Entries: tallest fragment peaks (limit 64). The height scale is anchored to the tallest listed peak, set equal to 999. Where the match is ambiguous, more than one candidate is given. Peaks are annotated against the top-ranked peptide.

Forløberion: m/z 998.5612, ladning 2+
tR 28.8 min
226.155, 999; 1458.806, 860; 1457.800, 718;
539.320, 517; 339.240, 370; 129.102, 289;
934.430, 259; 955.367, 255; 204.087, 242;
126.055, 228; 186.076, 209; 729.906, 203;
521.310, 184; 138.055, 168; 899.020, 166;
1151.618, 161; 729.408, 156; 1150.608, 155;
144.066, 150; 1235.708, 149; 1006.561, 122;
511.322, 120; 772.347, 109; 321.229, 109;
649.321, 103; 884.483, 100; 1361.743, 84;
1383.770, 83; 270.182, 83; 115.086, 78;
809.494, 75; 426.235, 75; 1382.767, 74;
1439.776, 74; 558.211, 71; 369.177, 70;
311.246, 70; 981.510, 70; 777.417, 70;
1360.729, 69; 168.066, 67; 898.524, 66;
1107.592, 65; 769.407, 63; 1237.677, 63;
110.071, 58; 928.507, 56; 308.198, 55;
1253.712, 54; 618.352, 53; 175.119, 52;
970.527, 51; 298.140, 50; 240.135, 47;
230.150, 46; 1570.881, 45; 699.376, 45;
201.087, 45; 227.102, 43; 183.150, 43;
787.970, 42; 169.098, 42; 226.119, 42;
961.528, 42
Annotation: 809.49 (y7); 1150.61 (y10 +PED); 1360.73 (y12 +PI); 1457.80 (y13 +P); 729.41 (y13++); 1570.88 (y14 +L); 898.52 (y16++ +PK); 201.09 (b2 +AE); 298.14 (b3 +P); 426.24 (b4 +K); 539.32 (b5 +L); 1439.78 (y13-H2O); 521.31 (b5-H2O); 618.35 (b6-H2O); 511.32 (a5); 308.20 (internal LPP); 339.24 (internal PKL); 649.32 (internal PPIPED); 729.91 (y13++ 13C); 1151.62 (y10 13C); 1361.74 (y12 13C); 1458.81 (y13 13C)
Proposed peptides:
1. AEPKLPPIPEDKTKTKFG	0.90
Modified residues: none; Calculated monoisotopic mass: 1995.1041 Da; Precursor error: +1.9 ppm; Explained intensity: 45%; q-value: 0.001; Source protein: LOW QUALITY PROTEIN: twitchin-like (LOC103512392, A0A3Q0IZK0); Location: 1010-1027

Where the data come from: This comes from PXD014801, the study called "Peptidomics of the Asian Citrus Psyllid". Source species: Diaphorina citri. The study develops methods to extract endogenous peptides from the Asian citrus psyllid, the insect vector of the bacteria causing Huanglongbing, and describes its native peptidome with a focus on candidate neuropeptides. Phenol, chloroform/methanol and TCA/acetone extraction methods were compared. Protease treatment was omitted before the peptides were measured. Measured on Orbitrap Fusion Lumos.